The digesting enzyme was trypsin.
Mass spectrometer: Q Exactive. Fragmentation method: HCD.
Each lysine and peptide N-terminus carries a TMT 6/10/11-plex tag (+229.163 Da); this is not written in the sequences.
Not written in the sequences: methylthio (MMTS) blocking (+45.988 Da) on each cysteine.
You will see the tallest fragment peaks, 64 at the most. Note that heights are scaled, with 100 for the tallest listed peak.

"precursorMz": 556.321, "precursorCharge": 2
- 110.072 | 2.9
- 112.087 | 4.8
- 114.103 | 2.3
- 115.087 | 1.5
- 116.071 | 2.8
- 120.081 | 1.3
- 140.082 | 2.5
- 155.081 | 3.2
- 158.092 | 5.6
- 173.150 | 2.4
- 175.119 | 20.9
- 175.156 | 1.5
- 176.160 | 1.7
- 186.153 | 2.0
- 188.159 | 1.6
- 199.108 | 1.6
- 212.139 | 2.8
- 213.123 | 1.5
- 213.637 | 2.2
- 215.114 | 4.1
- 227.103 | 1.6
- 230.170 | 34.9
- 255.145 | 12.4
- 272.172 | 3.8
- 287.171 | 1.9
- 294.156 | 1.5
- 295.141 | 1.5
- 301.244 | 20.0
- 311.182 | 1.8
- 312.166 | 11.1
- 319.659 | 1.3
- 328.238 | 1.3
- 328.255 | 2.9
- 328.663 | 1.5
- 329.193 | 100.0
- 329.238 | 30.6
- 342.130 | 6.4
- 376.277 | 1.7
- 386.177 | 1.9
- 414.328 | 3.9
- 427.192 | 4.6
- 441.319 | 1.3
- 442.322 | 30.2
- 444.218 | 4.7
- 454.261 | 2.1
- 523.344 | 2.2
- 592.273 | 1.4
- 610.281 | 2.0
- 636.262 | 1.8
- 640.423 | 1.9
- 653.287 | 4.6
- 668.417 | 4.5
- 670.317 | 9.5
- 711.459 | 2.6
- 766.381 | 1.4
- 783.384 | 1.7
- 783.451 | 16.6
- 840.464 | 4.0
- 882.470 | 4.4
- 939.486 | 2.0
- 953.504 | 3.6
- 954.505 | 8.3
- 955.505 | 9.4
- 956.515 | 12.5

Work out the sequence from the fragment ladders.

Since the precursor at m/z 556.321 has charge 2+, its neutral mass is 1110.627 Da.

With water plus a proton (19.018) as the starting point, the y ladder from the C-terminus reads:
y1 175.119: +156.101 = R
y2 272.172: +97.053 = P
y3 329.193: +57.021 = G
y4 444.218: +115.025 = D
y6 670.317: +226.099 = maybe E + P; order not shown
Intact peptide (MH+) less the final y ion: 441.32 = maybe L/I + V, after taking off the terminal +229.16; order not shown

b ions: N-terminus first, starting mass one proton (1.007):
b1 329.238: +328.231 = V with the terminal +229.16
b2 442.322: +113.084 = L/I
b4 668.417: +226.095 = maybe E + P; order not shown
b5 783.451: +115.034 = D
b6 840.464: +57.013 = G
End of the b ladder to MH+ - H2O: 253.16 = maybe P + R; order not shown

These steps get as far as VL(226.095 Da)DGPR, leaving the gaps open. Mass does not tell L from I, so L stands for either.

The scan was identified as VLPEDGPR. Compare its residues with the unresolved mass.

226.095: PE, 226.095 by calculation
The peptide's calculated mass is 1110.624 Da.

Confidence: firm, 99%
Fragment assignments: 175.12 (y1) | 272.17 (y2) | 329.19 (y3) | 444.22 (y4) | 670.32 (y6) | 329.24 (b1) | 442.32 (b2) | 668.42 (b4) | 783.45 (b5) | 840.46 (b6) | 158.09 (y1-NH3) | 255.15 (y2-NH3) | 311.18 (y3-H2O) | 312.17 (y3-NH3) | 427.19 (y4-NH3) | 653.29 (y6-NH3) | 766.38 (y7-NH3) | 301.24 (a1) | 414.33 (a2) | 640.42 (a4) | 155.08 (int. GP) | 199.11 (int. PE-CO) | 227.10 (int. PE) | 342.13 (int. PED) | 112.09 (imm. R-NH3) | 230.17 (intact tag)